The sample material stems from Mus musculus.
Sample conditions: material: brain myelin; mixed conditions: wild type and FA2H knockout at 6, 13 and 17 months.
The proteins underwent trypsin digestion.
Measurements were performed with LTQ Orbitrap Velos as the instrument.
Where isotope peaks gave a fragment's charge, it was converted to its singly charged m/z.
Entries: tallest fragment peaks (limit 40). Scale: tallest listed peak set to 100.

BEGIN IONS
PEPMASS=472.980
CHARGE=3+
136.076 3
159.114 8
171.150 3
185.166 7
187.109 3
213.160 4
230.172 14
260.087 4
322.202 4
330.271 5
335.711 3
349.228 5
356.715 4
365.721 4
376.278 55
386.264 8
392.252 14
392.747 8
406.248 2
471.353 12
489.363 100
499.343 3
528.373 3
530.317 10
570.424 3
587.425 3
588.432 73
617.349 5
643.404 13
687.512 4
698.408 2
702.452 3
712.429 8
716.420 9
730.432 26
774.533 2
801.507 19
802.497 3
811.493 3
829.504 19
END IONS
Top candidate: LK[TMT6plex]GDSVVLK[TMT6plex]
Estimated confidence: very high, 99%
Elemental formula: C59[13C]8H119N13[15N]2O17
Monoisotopic mass: 1415.9117 Da
Cleavages seen: 7 of 8
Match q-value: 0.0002
Species: Mus musculus
Observed mass: 1415.918 Da
Order not fixed by the main ion series: L1-K2
Marked peaks: int(SV-CO) (159.114), int(VL-CO) (185.166), int(SV) (187.109), int(VL) (213.160), tag ion (230.172), int(GDS) (260.087), b4++ (322.202), b5-H2O++ (356.715), b5++ (365.721), y1 (376.278), b6-H2O++ (406.248), b2 (471.353), y2 (489.363), b3 (528.373), int(K[TMT6plex]GD) (530.317), y3-H2O (570.424), y3 (588.432), int(K[TMT6plex]GDS) (617.349), b4 (643.404), b5-H2O (712.429), b5 (730.432), y5 (774.533), a6 (801.507), b6-H2O (811.493), b6 (829.504)